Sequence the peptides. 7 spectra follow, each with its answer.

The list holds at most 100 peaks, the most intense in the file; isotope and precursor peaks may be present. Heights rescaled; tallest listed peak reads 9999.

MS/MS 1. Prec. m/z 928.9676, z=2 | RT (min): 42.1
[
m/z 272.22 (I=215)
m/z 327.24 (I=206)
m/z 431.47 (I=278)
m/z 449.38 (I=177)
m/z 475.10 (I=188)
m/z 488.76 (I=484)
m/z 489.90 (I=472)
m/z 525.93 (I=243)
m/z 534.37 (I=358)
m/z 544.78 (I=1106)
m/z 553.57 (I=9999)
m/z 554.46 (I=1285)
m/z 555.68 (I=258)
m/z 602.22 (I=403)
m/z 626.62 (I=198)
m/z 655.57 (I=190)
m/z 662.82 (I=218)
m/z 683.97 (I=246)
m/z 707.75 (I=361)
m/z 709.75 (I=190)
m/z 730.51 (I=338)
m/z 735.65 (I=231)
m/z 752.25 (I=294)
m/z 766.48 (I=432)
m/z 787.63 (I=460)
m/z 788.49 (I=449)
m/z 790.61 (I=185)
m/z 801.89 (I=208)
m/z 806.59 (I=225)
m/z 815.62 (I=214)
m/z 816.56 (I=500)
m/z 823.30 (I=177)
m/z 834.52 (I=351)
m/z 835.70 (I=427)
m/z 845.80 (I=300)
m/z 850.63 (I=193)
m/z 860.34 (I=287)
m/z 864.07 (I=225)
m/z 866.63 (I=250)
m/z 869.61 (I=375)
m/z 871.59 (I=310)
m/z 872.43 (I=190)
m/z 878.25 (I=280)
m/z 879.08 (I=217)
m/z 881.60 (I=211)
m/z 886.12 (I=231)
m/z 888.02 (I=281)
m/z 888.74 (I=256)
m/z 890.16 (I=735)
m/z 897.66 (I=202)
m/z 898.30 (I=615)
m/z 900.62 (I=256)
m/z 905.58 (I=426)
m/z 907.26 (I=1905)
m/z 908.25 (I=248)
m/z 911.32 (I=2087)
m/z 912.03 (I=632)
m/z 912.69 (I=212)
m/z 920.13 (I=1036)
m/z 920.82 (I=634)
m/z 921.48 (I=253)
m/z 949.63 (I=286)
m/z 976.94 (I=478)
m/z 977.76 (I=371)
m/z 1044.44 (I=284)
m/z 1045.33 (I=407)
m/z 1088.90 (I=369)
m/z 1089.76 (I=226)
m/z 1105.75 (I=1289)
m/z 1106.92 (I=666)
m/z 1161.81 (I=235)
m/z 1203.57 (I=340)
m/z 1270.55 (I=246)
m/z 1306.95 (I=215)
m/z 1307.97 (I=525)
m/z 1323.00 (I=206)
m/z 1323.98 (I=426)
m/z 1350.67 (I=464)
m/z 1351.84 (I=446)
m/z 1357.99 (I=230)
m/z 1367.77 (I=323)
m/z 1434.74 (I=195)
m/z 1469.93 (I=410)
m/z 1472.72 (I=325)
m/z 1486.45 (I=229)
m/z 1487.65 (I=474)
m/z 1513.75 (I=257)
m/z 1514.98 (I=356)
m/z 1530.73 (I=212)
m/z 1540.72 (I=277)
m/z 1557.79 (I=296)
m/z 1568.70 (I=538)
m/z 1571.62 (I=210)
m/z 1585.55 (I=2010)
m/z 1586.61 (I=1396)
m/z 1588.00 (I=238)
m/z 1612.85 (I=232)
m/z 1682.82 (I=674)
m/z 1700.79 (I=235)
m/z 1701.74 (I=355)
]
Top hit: INVYFDEATGGRYVPR - very strong
Modified residues: none
Elemental formula: C84H125N23O25
Precursor error: -0.6 ppm
Fragment assignments:
553.57	y10²⁺
1585.55	b14
1586.61	b14 M+1
1105.75	y10
544.78	y10-H2O²⁺ or y10-NH3²⁺
920.13	parent-H2O²⁺
1682.82	b15
1106.92	y10 M+1
1568.70	b14-NH3
1350.67	y12-NH3
1351.84	y12-NH3 M+1
905.58	y8
534.37	y4
1203.57	y11-NH3
1367.77	y12
752.25	b6
1513.75	y13-NH3
1612.85	y14-NH3
272.22	y2
1530.73	y13
881.60	b7
327.24	b3

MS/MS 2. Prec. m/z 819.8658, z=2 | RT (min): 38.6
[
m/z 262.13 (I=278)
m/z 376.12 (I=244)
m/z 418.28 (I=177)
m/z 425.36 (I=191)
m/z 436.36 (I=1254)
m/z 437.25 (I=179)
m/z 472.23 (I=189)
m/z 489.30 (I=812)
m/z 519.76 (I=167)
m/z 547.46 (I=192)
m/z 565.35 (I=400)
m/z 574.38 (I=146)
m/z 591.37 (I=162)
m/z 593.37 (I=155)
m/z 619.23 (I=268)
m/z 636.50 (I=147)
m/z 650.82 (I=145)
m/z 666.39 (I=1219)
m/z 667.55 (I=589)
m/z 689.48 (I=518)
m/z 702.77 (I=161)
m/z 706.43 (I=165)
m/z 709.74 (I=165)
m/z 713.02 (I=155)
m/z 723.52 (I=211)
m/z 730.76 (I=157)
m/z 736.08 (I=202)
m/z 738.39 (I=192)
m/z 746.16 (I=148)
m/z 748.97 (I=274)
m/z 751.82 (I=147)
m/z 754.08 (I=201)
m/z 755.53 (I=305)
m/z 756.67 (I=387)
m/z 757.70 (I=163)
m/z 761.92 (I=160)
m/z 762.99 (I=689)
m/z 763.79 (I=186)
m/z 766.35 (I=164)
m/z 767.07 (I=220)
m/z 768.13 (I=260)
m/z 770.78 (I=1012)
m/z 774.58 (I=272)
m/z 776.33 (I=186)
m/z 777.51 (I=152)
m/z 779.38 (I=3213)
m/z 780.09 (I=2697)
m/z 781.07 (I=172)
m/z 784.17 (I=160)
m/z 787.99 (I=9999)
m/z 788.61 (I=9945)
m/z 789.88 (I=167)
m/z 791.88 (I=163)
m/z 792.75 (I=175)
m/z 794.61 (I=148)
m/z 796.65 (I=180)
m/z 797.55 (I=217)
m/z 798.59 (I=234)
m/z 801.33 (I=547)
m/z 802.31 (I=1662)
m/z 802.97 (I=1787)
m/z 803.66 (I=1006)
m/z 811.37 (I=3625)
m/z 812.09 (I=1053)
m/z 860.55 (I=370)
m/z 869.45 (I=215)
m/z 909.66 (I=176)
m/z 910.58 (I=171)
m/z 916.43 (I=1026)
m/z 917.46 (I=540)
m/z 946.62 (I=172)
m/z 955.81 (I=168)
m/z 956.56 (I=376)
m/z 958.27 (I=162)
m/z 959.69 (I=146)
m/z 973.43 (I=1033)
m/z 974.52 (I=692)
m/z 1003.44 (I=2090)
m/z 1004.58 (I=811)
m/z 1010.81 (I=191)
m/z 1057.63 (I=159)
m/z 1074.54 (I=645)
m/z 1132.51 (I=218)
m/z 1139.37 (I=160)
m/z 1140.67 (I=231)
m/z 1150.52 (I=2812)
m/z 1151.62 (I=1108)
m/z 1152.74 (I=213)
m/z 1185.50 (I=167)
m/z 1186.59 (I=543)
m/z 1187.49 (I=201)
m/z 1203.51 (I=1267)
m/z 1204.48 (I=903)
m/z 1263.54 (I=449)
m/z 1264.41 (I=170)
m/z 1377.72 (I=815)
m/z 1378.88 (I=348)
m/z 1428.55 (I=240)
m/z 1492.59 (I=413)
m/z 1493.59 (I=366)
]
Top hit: NM(+15.99)NLFSHITEC(+57.02)EK - very strong
Modified residues: oxidation on M2 and carbamidomethylation on C11
Elemental formula: C68H107N19O24S2
Precursor error: -0.4 ppm
Fragment assignments:
779.38	y6
1150.52	y9
1003.44	y8
1203.51	b10
436.36	y3
666.39	y5
1151.62	y9 M+1
973.43	b8
916.43	y7
1204.48	b10 M+1
1377.72	y11
489.30	b4
1004.58	y8 M+1
974.52	b8 M+1
762.99	y12²⁺
1074.54	b9
667.55	y5 M+1
1186.59	b10-NH3
917.46	y7 M+1
689.48	y11²⁺
1263.54	y10
1492.59	b12
565.35	y4
956.56	b8-NH3
1493.59	b12 M+1
1378.88	y11 M+1
262.13	b2
619.23	b5-NH3
376.12	b3
1132.51	y9-H2O
1187.49	b10-NH3 M+1
437.25	y3 M+1
1264.41	y10 M+1

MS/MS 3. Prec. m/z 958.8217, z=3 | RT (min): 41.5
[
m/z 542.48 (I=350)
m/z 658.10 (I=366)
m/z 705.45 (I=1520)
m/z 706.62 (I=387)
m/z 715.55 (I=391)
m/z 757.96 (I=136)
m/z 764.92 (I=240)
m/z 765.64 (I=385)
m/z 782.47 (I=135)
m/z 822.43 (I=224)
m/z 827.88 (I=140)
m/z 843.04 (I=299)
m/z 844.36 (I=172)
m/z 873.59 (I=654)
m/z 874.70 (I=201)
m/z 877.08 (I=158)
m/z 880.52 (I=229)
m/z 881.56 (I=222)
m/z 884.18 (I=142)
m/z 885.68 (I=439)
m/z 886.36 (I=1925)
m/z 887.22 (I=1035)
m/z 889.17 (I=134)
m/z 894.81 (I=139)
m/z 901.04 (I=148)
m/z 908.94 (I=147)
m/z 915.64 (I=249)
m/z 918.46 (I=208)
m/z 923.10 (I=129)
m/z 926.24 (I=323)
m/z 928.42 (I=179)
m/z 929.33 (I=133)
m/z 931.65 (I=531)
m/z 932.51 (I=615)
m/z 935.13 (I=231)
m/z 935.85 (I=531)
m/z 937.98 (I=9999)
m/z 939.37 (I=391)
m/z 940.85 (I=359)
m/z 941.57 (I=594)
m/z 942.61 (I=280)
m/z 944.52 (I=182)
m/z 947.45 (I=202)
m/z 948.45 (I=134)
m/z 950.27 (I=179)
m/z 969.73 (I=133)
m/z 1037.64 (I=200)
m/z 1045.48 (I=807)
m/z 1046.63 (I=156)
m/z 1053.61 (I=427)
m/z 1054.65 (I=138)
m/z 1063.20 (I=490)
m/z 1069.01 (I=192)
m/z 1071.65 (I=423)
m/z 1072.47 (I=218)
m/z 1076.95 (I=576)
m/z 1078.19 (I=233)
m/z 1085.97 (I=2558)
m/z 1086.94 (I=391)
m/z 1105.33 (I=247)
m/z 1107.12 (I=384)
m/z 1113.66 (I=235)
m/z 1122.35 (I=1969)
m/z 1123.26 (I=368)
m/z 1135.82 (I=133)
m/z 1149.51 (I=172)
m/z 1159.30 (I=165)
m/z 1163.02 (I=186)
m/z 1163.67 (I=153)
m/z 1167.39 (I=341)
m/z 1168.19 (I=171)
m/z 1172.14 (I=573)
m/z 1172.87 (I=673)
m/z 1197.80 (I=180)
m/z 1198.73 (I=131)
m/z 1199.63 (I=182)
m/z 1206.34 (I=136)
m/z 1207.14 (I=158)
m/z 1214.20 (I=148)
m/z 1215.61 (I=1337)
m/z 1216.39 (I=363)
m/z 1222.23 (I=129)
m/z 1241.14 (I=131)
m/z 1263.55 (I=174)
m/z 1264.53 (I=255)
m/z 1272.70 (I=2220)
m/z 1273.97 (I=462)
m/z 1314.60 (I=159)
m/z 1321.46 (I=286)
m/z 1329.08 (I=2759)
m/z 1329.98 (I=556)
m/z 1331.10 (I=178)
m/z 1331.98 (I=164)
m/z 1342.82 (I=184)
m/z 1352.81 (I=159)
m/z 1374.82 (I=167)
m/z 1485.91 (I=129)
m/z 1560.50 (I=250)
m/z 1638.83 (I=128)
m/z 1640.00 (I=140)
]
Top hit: AM(+15.99)LNSVTQEDLKVDRLPGADYPNPSK - strong
Modified residues: oxidation on M2
Elemental formula: C123H200N34O43S
Precursor error: +7.1 ppm
Fragment assignments:
1329.08	y24²⁺
1085.97	b20²⁺
1122.35	y20²⁺
886.36	y24³⁺
705.45	y6
1215.61	b22²⁺ or y22²⁺
1045.48	y10
885.68	y16²⁺
1071.65	y19²⁺
706.62	y6 M+1
542.48	y5
915.64	b16²⁺
764.92	y14²⁺
1046.63	y10 M+1

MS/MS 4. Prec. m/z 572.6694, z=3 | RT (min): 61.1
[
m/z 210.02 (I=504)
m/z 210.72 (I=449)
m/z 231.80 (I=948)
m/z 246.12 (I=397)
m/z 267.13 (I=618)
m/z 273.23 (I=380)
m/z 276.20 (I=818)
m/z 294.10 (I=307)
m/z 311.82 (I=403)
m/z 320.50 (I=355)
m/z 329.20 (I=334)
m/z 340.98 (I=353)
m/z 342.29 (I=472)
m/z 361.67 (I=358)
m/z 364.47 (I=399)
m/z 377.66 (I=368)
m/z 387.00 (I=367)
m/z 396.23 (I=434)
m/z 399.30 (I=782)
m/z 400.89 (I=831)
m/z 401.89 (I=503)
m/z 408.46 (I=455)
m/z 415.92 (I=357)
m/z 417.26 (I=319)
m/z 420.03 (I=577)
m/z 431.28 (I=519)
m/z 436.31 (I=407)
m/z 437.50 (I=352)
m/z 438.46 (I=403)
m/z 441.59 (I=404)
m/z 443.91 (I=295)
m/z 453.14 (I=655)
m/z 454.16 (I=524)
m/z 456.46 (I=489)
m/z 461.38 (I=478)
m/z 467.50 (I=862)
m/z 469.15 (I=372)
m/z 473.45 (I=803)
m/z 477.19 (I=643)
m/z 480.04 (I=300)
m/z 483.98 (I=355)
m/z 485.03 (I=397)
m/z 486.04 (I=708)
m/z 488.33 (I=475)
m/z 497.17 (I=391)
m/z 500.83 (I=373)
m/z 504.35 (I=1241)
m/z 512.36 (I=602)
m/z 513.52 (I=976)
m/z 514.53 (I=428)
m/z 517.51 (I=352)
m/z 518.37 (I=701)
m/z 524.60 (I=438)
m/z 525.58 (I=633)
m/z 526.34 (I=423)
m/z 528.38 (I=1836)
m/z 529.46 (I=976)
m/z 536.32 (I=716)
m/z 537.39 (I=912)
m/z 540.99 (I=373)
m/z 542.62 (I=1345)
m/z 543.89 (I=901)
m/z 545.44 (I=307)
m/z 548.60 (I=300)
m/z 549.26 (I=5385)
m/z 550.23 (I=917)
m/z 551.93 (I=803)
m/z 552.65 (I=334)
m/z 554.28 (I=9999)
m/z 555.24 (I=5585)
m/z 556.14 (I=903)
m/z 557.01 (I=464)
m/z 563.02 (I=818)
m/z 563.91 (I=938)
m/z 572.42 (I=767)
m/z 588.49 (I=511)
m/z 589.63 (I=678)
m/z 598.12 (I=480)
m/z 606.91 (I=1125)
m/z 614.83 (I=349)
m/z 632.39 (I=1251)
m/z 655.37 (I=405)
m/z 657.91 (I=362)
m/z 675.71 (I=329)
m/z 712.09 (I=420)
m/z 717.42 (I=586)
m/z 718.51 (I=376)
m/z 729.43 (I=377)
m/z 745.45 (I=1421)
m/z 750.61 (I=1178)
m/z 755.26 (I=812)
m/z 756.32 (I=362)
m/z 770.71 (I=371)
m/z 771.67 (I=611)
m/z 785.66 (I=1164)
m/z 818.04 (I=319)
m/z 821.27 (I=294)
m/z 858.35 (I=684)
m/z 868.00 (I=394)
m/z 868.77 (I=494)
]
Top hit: TDVDKLVSLLQPLFK - very strong
Modified residues: none
Elemental formula: C80H134N18O23
Precursor error: -0.3 ppm
Fragment assignments:
745.45	y6
632.39	y5
504.35	y4
750.61	y13²⁺
785.66	b14²⁺
606.91	b11²⁺
276.20	y2-H2O
473.45	y8²⁺
431.28	b4
294.10	y2

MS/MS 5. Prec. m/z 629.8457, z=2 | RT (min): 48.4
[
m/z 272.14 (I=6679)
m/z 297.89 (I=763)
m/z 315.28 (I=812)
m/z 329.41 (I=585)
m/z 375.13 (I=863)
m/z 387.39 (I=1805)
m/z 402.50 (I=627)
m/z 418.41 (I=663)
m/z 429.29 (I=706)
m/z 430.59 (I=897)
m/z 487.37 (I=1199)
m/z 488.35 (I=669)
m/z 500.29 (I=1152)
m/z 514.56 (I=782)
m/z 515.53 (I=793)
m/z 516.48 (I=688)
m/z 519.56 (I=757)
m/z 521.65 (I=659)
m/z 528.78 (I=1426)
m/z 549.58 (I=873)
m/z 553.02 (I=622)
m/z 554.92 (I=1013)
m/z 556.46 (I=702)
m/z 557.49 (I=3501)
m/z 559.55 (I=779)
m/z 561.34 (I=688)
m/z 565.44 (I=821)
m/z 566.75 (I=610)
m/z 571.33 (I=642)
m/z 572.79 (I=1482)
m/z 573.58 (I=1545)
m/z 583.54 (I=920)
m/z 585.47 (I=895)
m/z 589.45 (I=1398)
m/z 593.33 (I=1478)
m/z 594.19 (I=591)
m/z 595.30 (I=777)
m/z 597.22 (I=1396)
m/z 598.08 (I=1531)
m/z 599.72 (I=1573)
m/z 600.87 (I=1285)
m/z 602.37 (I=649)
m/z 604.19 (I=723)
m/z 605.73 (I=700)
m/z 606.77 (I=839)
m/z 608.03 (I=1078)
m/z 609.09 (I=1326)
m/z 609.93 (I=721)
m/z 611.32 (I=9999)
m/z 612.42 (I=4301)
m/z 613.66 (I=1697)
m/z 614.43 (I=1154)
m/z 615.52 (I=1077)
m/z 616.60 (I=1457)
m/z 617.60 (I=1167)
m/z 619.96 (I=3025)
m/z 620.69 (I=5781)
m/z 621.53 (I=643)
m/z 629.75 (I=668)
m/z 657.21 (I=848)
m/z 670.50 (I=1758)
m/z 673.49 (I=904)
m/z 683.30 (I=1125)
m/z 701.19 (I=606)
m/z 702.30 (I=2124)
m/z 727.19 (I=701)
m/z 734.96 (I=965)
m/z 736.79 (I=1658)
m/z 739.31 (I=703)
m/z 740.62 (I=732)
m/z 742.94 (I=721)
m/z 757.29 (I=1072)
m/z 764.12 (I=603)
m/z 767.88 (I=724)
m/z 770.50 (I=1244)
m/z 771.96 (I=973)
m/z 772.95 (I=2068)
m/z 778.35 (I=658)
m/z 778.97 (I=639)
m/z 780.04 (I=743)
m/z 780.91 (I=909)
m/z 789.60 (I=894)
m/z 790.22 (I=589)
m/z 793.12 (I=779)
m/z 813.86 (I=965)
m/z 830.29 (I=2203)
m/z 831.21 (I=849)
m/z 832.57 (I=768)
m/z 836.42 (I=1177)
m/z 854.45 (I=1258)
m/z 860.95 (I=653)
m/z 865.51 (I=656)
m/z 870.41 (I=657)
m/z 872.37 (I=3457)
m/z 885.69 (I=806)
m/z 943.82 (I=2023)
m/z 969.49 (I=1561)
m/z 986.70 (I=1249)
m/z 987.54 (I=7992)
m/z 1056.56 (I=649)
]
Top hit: TTLLC(+57.02)IGLDPR - very strong
Modified residues: carbamidomethylation on C5
Elemental formula: C54H95N15O17S
Precursor error: +1.4 ppm
Fragment assignments:
987.54	b9
272.14	y2
620.69	parent-H2O²⁺
557.49	y5
872.37	b8
830.29	y7
702.30	b6
387.39	y3
670.50	y6
969.49	b9-H2O
589.45	b5
854.45	b8-H2O
500.29	y4
831.21	y7 M+1
429.29	b4
571.33	b5-H2O

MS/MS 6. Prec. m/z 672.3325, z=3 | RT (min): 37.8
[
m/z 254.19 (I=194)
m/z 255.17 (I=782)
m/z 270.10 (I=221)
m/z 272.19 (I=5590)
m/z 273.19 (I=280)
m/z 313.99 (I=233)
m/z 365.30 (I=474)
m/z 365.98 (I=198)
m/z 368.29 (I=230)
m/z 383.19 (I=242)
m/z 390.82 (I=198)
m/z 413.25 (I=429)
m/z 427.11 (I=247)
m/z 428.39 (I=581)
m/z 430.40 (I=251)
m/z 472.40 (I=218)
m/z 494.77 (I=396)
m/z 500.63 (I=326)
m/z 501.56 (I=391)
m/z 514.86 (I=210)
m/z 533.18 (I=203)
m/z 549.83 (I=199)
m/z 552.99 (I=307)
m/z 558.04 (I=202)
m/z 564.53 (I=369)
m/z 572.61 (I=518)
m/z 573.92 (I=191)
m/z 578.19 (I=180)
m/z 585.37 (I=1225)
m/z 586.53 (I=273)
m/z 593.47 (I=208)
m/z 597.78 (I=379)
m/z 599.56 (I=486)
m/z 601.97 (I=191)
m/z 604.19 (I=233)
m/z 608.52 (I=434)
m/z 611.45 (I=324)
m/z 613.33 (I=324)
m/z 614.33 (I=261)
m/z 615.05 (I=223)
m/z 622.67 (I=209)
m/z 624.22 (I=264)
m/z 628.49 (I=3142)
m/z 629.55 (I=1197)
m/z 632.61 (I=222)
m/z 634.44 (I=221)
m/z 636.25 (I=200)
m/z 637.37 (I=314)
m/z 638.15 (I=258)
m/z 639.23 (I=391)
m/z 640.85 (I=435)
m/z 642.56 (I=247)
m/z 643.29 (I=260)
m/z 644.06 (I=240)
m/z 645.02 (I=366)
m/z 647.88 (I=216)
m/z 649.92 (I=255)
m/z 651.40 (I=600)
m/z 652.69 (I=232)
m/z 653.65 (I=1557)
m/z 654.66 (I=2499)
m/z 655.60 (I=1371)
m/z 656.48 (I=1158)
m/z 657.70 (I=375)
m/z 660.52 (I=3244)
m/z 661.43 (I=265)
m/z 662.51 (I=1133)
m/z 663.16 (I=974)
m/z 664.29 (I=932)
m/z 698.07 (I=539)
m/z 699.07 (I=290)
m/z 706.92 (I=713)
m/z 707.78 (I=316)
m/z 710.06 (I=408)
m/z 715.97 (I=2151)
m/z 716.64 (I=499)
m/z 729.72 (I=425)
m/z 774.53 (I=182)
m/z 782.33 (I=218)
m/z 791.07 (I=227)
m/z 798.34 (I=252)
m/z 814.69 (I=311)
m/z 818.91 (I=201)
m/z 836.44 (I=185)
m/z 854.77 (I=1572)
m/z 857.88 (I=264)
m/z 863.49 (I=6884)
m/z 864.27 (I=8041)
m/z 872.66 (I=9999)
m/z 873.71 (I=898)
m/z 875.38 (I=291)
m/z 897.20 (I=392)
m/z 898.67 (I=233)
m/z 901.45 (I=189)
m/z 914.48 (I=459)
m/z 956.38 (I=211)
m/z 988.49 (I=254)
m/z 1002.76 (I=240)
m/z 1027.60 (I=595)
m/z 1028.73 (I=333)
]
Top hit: VLDGHSGTFISTNTPTDPR - strong
Modified residues: none
Elemental formula: C86H135N25O31
Precursor error: +0.0 ppm
Fragment assignments:
872.66	b17²⁺
863.49	b17-H2O²⁺
272.19	y2
715.97	b14²⁺
585.37	y5
1027.60	b10
914.48	b9
1028.73	b10 M+1
586.53	y5 M+1
988.49	y9

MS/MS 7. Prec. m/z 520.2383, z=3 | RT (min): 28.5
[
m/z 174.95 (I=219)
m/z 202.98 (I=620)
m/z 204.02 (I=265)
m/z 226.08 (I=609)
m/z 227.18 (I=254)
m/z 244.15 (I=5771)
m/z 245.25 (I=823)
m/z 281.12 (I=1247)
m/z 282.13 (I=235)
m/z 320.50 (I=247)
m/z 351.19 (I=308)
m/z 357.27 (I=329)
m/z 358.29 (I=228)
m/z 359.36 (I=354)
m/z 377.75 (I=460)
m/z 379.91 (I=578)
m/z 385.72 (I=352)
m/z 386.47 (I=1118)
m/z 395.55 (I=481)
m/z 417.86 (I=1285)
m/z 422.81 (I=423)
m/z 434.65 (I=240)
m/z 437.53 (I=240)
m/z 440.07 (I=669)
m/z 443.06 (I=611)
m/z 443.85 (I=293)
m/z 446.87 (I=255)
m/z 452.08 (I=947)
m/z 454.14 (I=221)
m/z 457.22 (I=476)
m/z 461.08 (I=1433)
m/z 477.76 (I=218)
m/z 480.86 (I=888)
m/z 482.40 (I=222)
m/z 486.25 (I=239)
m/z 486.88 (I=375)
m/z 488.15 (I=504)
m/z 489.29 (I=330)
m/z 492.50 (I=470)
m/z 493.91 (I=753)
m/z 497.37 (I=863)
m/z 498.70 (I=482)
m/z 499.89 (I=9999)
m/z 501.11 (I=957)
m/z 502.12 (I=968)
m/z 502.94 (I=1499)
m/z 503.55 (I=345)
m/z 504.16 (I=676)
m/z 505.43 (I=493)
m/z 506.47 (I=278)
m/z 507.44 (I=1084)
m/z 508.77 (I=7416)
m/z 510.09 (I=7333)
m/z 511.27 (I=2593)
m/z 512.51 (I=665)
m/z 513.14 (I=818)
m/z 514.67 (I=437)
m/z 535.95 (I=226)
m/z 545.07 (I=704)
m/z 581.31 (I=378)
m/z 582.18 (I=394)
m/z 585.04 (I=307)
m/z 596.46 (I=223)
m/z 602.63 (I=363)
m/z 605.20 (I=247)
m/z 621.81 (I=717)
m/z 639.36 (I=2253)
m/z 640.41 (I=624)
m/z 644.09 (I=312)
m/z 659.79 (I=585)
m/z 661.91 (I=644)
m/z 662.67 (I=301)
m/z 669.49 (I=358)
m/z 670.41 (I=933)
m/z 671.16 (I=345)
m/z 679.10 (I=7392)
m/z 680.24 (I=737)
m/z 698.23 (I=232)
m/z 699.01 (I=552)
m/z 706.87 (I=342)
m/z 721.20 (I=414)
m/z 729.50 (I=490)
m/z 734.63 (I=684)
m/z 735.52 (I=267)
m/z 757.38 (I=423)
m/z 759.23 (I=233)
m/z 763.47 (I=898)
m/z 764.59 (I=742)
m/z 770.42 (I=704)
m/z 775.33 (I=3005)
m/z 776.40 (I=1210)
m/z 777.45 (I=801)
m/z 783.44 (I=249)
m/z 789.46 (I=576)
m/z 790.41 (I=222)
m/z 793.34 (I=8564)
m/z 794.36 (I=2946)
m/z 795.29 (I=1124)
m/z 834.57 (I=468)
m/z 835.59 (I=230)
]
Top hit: TTNKETNMQC(+57.02)FGK - very strong
Modified residues: carbamidomethylation on C10
Elemental formula: C63H103N19O23S2
Precursor error: +1.0 ppm
Fragment assignments:
679.10	y11²⁺
639.36	y5
461.08	b8²⁺
386.47	b7-H2O²⁺
770.42	y6
640.41	y5 M+1
789.46	b7
351.19	y3
790.41	b7 M+1

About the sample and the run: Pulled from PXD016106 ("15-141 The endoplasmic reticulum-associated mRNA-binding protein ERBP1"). Material from Trypanosoma brucei was analysed. Sample conditions: material: bloodstream-form cells, affinity-purified protein complexes; extract: tandem affinity purification eluate. Enzyme used for proteolysis: trypsin. Fragment spectra were generated by CID and measured on LTQ Orbitrap. Fragments were measured at unit resolution, so match them within 0.5 m/z.